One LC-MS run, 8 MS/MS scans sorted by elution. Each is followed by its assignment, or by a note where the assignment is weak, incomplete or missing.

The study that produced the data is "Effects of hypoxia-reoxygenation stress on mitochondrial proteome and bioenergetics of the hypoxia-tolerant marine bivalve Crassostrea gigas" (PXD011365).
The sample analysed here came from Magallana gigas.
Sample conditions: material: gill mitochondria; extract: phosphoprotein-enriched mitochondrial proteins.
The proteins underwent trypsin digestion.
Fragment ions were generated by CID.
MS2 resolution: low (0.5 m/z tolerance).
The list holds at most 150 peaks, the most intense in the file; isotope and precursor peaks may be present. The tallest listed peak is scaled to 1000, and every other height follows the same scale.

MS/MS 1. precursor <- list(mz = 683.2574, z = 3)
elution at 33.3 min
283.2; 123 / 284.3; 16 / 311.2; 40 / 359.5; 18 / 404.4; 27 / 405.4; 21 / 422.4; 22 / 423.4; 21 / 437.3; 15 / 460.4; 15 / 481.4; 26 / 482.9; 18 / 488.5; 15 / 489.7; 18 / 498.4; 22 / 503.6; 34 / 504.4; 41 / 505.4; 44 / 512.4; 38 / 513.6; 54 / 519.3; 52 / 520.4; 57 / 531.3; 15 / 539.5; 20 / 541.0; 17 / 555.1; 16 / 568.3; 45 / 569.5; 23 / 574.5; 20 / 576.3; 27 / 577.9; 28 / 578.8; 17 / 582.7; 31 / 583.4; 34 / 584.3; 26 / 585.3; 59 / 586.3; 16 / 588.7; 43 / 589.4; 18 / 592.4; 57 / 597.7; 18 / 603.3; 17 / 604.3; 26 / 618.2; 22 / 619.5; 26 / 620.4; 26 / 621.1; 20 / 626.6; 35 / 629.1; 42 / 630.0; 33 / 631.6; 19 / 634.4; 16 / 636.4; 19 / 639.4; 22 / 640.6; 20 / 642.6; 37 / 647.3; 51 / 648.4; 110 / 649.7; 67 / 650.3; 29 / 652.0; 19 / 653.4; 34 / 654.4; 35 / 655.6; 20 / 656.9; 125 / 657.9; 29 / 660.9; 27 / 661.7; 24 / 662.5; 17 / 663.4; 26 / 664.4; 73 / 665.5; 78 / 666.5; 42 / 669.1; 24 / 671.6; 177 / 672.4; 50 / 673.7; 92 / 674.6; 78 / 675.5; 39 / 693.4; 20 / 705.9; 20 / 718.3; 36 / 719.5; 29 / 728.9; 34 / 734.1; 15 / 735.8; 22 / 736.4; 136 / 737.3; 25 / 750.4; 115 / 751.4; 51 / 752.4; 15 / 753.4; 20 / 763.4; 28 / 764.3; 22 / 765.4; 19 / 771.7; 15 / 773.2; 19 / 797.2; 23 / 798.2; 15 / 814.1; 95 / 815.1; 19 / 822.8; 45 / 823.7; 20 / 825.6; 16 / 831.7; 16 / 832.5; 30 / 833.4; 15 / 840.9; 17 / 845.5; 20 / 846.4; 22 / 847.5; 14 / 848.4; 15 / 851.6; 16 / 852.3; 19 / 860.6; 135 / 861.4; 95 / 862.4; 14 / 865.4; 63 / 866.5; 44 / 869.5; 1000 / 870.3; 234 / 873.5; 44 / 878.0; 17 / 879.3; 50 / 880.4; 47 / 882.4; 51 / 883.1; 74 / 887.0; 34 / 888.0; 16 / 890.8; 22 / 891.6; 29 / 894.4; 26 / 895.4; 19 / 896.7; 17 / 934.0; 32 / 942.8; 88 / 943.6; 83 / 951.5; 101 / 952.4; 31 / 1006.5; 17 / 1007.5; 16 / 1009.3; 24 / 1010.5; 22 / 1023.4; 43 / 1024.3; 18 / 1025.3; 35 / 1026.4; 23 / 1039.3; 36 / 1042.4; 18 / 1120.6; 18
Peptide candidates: {"YFGSHC(cam)QEC(cam)EGC(pam)DQEK": 0.70}
Fragment ions: 283.2 a2, 311.2 b2, 519.3 y4, 648.4 y10++, 750.4 y6, 751.4 y6 isotope, 814.1 b13-H2O++ or b13-NH3++, 860.6 y14-H2O++, 869.5 y14++, 879.3 y7, 951.5 b15++, 1009.3 b8, 1039.3 y8

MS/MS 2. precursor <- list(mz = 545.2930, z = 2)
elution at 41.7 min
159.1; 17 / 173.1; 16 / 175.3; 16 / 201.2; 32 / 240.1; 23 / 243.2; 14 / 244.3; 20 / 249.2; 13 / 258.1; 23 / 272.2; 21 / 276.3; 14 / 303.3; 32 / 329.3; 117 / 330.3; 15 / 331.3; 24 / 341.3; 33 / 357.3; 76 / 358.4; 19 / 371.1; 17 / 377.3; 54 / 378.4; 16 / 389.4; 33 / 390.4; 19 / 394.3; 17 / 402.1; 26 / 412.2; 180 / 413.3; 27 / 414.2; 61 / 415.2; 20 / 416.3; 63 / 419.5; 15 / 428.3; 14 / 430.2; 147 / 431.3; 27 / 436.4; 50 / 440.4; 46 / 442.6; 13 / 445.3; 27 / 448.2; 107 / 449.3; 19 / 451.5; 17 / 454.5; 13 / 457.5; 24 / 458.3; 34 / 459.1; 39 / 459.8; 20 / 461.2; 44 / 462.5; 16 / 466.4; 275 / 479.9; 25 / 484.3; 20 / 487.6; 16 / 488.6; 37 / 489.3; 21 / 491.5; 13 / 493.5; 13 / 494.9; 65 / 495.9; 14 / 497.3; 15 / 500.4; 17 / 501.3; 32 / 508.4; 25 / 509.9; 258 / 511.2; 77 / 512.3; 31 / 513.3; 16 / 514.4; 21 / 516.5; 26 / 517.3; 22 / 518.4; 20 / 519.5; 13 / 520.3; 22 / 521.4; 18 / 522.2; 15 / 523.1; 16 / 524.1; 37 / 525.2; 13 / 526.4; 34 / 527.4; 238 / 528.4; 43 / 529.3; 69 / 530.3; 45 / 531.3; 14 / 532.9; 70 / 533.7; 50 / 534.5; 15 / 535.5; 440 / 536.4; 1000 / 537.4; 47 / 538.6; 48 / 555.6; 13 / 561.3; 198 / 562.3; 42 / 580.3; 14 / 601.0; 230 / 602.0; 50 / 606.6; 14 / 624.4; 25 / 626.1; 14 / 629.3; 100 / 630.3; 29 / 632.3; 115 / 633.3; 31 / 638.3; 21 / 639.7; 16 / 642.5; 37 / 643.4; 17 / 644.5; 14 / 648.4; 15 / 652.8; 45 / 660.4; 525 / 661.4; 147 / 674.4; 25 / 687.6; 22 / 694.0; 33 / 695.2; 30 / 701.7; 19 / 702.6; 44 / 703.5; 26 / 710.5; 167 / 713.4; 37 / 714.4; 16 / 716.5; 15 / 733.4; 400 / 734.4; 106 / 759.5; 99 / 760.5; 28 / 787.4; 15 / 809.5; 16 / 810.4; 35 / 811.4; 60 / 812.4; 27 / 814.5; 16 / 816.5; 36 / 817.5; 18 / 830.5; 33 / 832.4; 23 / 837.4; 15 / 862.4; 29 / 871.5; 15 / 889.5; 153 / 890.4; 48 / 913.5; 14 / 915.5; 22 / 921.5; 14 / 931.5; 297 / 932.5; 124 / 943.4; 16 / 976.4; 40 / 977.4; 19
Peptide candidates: {"ASN(deam)GVVLATEK": 0.99}
Share of listed intensity explained: 42%
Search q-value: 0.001
Fragment ions: 377.3 y3, 378.4 y3 isotope, 412.2 b5-H2O, 413.3 b5-H2O isotope, 430.2 b5 or y4-H2O, 448.2 y4, 449.3 y4 isotope, 466.4 y9++, 509.9 y10++, 529.3 b6, 536.4 p-H2O++, 561.3 y5, 562.3 y5 isotope, 624.4 b7-H2O, 660.4 y6, 661.4 y6 isotope, 713.4 b8, 714.4 b8 isotope, 759.5 y7, 760.5 y7 isotope, 816.5 y8, 817.5 y8 isotope, 931.5 y9, 932.5 y9 isotope

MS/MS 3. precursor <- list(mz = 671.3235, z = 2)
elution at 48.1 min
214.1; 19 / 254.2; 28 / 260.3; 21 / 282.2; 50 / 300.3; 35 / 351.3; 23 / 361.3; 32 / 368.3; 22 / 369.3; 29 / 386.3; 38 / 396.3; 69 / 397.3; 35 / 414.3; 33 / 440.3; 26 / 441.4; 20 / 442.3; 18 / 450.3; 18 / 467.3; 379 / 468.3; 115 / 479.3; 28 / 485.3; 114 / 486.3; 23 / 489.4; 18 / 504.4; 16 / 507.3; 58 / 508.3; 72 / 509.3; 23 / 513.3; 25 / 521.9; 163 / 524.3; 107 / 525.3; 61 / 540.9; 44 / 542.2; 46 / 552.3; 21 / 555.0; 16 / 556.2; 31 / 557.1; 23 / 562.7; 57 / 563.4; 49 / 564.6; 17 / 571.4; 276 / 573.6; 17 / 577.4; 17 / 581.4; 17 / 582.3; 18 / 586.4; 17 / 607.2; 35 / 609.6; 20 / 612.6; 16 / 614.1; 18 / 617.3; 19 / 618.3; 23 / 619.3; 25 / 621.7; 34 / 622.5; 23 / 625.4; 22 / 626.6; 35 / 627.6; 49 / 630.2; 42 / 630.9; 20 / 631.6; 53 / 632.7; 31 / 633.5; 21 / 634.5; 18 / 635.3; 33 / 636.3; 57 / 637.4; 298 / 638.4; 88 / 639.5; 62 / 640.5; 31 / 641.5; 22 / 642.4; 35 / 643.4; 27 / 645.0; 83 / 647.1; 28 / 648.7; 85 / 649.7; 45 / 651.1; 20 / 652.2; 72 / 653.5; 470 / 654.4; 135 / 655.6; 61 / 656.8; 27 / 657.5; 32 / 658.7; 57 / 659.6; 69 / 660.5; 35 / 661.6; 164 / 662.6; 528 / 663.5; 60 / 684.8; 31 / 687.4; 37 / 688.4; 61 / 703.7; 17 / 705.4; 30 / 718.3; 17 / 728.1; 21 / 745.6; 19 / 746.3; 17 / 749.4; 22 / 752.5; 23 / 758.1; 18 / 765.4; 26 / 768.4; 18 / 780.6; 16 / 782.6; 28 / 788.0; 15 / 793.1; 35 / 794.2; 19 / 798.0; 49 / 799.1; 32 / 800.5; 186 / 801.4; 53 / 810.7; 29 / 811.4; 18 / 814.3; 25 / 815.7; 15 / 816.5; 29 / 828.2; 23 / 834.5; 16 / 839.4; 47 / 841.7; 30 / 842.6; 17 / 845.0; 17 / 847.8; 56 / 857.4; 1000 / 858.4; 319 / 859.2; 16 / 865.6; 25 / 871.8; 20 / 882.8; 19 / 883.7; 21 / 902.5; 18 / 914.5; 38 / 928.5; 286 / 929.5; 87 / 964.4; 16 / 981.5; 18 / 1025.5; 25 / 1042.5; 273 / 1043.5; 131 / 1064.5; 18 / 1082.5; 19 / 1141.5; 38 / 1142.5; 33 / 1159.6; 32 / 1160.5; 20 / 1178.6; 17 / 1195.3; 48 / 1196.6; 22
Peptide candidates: none found

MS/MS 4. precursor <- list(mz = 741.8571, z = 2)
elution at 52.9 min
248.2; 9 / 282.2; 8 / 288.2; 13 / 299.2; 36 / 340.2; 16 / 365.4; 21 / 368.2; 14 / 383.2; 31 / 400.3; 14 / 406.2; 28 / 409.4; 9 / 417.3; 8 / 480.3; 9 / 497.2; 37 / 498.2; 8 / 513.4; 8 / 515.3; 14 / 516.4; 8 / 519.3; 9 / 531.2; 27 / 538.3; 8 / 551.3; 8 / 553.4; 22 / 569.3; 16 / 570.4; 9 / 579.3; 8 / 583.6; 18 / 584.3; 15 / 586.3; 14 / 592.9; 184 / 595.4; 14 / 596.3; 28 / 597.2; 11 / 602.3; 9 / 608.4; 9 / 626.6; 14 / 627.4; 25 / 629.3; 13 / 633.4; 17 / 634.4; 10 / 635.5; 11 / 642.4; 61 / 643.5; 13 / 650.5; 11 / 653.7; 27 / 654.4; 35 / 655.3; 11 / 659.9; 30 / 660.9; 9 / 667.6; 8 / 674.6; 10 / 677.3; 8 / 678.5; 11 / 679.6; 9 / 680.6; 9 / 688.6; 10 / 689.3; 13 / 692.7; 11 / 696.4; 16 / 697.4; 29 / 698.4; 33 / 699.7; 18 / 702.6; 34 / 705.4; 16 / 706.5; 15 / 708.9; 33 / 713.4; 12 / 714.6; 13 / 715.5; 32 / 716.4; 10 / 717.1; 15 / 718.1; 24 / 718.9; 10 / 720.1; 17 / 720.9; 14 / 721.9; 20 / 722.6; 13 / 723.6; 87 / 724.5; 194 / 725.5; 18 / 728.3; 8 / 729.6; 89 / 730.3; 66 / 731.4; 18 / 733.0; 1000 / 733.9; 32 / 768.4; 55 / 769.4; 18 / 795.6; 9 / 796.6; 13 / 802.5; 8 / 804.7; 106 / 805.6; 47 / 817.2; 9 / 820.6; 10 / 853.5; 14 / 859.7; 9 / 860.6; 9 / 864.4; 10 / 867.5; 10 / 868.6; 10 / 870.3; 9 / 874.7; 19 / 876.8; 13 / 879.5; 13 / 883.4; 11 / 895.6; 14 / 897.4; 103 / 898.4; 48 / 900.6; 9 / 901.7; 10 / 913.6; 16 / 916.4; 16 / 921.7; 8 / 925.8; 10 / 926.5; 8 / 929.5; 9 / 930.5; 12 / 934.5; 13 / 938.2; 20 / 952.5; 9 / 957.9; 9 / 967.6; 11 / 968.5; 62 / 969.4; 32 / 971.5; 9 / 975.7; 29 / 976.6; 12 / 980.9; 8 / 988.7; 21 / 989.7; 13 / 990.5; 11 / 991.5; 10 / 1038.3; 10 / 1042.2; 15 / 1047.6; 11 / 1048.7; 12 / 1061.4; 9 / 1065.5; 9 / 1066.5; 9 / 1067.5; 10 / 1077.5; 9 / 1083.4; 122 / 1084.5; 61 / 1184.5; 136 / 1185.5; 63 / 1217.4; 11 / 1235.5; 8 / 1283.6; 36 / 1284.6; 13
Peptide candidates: {"QAVTN(deam)AENTFSATK": 0.99}
Share of listed intensity explained: 51%
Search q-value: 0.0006
Fragment ions: 299.2 b3, 383.2 b4-NH3, 406.2 y4, 497.2 b5-H2O, 553.4 y5, 592.9 y11++, 642.4 y12++, 654.4 y6, 655.3 y6 isotope, 697.4 b7-H2O, 698.4 b7-NH3, 733.0 p-H2O++, 768.4 y7, 769.4 y7 isotope, 897.4 y8, 898.4 y8 isotope, 968.5 y9, 969.4 y9 isotope, 1083.4 y10, 1084.5 y10 isotope, 1184.5 y11, 1185.5 y11 isotope, 1283.6 y12, 1284.6 y12 isotope

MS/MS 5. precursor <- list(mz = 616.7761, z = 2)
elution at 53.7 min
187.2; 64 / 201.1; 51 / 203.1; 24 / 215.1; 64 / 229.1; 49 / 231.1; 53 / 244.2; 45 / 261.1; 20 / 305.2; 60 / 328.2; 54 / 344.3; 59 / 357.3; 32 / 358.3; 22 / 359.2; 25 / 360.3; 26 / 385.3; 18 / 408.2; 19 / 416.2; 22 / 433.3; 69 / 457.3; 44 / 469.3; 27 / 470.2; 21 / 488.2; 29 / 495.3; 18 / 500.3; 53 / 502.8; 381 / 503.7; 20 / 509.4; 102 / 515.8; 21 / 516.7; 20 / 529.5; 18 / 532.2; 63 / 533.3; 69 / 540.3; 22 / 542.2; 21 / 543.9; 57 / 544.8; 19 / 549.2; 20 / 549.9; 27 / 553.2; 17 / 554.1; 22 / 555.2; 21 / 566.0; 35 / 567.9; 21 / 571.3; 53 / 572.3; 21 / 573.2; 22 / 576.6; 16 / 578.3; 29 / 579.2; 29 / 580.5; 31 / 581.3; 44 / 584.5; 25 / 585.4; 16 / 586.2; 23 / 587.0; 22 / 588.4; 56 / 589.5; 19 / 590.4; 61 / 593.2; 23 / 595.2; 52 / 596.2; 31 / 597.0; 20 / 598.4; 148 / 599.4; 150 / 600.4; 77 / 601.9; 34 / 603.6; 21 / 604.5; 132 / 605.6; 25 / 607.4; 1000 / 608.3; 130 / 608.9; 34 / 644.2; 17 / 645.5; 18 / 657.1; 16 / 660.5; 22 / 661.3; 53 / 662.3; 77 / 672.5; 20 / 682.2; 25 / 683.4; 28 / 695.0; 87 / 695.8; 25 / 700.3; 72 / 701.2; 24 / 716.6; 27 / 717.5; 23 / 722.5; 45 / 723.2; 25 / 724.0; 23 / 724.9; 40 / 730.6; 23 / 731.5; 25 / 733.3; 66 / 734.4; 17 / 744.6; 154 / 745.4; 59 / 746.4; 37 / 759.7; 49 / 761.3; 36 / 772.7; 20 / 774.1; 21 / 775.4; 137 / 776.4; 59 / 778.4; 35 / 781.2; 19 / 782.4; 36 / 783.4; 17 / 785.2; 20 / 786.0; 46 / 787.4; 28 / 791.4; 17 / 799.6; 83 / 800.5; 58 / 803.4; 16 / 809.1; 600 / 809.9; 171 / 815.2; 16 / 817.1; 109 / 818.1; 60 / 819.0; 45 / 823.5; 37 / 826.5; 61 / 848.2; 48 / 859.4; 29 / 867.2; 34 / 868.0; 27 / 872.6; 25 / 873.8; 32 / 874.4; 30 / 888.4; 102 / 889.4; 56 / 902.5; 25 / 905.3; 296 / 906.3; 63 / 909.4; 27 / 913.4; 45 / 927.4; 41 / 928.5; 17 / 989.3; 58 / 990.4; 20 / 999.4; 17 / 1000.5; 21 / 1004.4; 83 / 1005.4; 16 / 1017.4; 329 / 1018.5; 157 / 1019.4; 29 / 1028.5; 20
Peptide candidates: {"DIVGDAEC(pam)DPK": 0.90}
Share of listed intensity explained: 31%
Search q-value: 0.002
Fragment ions: 229.1 b2, 244.2 y2, 328.2 b3, 357.3 a4, 359.2 y3, 500.3 b5, 502.8 y9++, 533.3 y4, 571.3 b6, 572.3 b6 isotope, 607.4 p-H2O++, 662.3 y5, 700.3 b7, 701.2 b7 isotope, 733.3 y6, 734.4 y6 isotope, 874.4 b8, 888.4 y8-NH3, 889.4 y8-NH3 isotope, 905.3 y8, 906.3 y8 isotope, 989.3 b9, 990.4 b9 isotope, 1004.4 y9, 1005.4 y9 isotope

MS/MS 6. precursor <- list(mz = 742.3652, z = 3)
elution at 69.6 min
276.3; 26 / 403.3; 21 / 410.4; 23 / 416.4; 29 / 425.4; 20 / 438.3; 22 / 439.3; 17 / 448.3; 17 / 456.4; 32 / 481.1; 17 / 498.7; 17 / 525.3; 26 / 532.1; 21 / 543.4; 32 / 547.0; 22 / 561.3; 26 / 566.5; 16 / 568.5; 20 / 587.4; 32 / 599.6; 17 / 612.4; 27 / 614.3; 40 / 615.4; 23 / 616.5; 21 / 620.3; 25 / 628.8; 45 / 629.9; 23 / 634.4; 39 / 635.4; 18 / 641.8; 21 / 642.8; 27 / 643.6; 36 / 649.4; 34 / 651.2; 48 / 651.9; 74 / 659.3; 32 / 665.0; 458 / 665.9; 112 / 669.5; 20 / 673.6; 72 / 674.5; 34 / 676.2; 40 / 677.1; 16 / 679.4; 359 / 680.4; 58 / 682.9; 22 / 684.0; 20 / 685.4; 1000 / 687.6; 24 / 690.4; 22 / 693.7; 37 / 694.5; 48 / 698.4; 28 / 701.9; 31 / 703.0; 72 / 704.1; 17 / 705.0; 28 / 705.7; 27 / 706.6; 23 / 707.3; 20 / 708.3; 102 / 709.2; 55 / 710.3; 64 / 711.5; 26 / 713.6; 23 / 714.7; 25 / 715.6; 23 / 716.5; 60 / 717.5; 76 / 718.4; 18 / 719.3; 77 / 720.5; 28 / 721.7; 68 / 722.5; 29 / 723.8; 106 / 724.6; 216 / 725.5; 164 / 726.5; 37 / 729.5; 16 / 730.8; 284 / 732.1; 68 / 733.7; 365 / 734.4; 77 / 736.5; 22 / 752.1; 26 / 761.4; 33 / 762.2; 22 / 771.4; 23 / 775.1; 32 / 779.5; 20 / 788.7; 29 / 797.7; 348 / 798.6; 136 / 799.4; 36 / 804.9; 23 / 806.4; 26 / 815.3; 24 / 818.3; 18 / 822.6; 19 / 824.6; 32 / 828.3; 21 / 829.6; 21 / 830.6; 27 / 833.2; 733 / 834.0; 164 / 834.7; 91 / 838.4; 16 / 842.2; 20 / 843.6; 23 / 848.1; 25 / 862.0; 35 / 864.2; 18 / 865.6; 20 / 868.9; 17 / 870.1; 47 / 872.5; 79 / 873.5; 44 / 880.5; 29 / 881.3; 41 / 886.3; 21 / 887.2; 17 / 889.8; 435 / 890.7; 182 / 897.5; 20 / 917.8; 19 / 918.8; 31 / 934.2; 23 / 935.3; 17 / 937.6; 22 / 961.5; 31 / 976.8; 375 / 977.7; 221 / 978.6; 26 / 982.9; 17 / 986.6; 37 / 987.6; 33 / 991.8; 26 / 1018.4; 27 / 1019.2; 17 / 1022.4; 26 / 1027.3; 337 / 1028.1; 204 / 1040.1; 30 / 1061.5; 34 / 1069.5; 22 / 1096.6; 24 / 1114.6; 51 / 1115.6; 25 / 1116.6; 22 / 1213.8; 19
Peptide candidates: {"TATC(pam)LAFTNVNSEDKNALNK": 0.75}
Fragment ions: 561.3 b5, 685.4 y18+++, 723.8 y13++, 797.7 y14++, 833.2 y15++, 889.8 y16++, 976.8 y17++, 1027.3 y18++

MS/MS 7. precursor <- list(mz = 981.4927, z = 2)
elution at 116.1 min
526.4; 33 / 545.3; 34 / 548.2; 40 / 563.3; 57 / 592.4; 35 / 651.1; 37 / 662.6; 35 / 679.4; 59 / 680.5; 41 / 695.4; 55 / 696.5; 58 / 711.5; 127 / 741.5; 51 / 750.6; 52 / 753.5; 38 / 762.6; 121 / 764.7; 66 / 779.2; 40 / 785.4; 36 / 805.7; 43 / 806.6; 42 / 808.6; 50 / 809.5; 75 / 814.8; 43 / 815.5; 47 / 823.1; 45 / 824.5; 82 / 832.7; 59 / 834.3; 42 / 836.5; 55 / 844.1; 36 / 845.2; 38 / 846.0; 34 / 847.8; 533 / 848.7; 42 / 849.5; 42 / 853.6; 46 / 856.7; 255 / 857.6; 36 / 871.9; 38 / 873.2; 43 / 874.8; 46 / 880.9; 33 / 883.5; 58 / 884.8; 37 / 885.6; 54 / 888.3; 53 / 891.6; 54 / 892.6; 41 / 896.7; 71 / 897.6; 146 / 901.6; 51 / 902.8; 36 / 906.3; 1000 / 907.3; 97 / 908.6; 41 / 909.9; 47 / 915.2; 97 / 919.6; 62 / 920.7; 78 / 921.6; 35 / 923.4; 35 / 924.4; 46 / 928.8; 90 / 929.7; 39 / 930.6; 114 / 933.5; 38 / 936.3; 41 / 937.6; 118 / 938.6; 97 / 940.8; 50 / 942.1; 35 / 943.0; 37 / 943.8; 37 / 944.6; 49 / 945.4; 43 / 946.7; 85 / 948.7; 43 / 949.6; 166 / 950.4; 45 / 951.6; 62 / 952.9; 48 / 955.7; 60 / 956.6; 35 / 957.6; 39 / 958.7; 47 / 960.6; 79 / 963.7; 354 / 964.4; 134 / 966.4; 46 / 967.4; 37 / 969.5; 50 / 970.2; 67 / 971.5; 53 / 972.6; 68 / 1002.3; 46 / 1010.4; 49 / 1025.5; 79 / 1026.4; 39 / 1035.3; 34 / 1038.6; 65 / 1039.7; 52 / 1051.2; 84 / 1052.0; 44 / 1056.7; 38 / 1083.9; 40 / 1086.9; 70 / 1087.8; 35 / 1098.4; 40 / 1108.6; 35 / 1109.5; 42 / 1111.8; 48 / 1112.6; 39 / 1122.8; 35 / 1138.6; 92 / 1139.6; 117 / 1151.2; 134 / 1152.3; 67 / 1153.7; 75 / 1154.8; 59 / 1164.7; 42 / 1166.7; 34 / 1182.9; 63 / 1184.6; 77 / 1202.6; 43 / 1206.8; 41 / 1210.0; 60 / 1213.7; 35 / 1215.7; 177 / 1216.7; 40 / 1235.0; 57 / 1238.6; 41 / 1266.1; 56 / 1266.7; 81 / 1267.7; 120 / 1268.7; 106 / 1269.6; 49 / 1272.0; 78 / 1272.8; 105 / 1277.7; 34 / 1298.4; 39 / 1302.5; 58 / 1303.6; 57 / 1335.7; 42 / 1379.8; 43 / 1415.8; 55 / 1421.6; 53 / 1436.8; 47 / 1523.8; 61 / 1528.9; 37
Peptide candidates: {"LANQVGLQLTDNPYTTVD": 0.90}
Share of listed intensity explained: 24%
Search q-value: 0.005
Fragment ions: 526.4 b5, 679.4 b7-NH3, 695.4 y6, 696.5 b7, 809.5 y7, 824.5 b8, 906.3 y8-H2O, 907.3 y8-H2O isotope, 919.6 b9-H2O, 924.4 y8, 937.6 b9, 1025.5 y9, 1026.4 y9 isotope, 1038.6 b10, 1039.7 b10 isotope, 1138.6 y10, 1153.7 b11, 1154.8 b11 isotope, 1266.7 y11, 1267.7 b12, 1268.7 b12 isotope, 1436.8 y13

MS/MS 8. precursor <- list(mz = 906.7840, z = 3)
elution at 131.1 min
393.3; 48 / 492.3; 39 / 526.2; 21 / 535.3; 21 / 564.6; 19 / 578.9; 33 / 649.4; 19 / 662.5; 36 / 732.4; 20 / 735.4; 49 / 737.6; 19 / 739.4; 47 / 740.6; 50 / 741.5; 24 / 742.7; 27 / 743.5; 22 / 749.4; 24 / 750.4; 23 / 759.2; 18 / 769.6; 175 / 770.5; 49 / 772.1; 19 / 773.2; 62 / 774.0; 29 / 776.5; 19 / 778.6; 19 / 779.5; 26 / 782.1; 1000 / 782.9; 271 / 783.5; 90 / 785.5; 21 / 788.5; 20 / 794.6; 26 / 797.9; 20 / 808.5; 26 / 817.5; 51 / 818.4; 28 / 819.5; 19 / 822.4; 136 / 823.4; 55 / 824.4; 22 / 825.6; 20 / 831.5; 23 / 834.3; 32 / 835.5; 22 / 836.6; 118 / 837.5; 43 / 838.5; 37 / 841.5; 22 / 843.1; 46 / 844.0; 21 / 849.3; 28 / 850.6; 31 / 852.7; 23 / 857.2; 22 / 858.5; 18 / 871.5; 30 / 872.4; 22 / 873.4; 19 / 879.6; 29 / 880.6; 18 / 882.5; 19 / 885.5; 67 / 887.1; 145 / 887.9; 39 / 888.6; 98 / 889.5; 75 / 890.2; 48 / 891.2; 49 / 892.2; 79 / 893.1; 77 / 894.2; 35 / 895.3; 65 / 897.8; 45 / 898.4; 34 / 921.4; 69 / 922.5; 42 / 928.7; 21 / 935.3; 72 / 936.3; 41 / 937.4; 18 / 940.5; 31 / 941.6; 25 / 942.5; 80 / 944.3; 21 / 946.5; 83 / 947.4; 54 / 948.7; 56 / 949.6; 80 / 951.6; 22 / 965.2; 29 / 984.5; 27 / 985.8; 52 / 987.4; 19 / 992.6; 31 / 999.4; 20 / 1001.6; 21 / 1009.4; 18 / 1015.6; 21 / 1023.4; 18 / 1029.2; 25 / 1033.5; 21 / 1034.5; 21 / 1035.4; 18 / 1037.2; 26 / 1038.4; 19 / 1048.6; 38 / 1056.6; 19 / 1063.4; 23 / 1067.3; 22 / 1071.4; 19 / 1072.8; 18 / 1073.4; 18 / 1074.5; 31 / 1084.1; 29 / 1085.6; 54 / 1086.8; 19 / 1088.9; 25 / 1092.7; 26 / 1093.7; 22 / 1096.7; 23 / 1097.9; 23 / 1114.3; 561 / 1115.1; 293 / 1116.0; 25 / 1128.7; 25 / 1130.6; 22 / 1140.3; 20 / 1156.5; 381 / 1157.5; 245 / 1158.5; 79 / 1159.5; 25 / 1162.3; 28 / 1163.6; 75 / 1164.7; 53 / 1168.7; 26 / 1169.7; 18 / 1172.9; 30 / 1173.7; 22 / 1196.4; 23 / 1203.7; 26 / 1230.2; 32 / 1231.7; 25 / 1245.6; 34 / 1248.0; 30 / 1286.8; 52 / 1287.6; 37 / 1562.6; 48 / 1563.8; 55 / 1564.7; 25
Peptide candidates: {"FHLQYQEPIPC(cam)EQLVSSLC(pam)DLK": 0.85}
Share of listed intensity explained: 27%
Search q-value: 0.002
Fragment ions: 526.2 b4, 749.4 y6, 782.1 y13++, 817.5 b6, 836.6 y7, 837.5 y7 isotope, 887.1 y15++, 946.5 b7, 947.4 b7 isotope, 1048.6 y9, 1156.5 b9, 1157.5 b9 isotope